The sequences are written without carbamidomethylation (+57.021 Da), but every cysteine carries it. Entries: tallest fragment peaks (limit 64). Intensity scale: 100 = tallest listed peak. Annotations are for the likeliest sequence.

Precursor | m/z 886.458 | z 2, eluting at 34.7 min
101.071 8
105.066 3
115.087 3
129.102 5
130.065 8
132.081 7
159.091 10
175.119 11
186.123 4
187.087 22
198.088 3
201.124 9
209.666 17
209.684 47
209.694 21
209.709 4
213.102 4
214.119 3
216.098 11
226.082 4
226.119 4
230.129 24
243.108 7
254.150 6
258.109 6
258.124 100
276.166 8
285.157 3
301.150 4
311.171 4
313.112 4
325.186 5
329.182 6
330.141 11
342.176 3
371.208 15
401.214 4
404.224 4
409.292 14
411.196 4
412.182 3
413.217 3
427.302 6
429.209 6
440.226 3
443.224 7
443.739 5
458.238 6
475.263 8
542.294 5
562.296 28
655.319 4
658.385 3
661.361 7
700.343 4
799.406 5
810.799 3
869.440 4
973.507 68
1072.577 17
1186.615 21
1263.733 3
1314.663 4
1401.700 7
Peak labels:
m/z 101.071: Q immonium
m/z 159.091: W immonium
m/z 175.119: y1
m/z 186.123: internal NV-CO
m/z 198.088: internal SQ-H2O
m/z 201.124: internal LS
m/z 214.119: internal NV
m/z 216.098: internal SQ
m/z 226.119: internal PQ
m/z 230.129: a2
m/z 243.108: internal QN
m/z 258.124: b2
m/z 276.166: y2
m/z 301.150: internal NVS
m/z 311.171: internal LSQ-H2O
m/z 325.186: internal PQV
m/z 329.182: internal LSQ
m/z 330.141: internal SQN
m/z 342.176: internal QNV
m/z 371.208: b3
m/z 404.224: y3
m/z 429.209: internal SQNV
m/z 440.226: b4-H2O
m/z 443.224: internal LSQN
m/z 443.739: y8++
m/z 458.238: b4
m/z 475.263: y4
m/z 562.296: y5
m/z 661.361: y6
m/z 700.343: b6
m/z 799.406: b7
m/z 869.440: y8-NH3
m/z 973.507: y9
m/z 1072.577: y10
m/z 1186.615: y11
m/z 1314.663: y12
m/z 1401.700: y13
Candidate: AWLSQNVSPQVSAQTR
Certainty: high, 99%
Calculated monoisotopic mass: 1770.9013 Da
Explained intensity: 68%
Bond coverage: 13 of 15
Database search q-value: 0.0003
Observed mass: 1770.901 Da
Order taken from the database: A1-W2, P9-Q10

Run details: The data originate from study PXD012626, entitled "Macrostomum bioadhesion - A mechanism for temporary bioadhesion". The sample originates from Macrostomum lignano. Sample details: strain: DV1. Enzyme: trypsin. Recorded with HCD fragmentation (instrument: Q Exactive).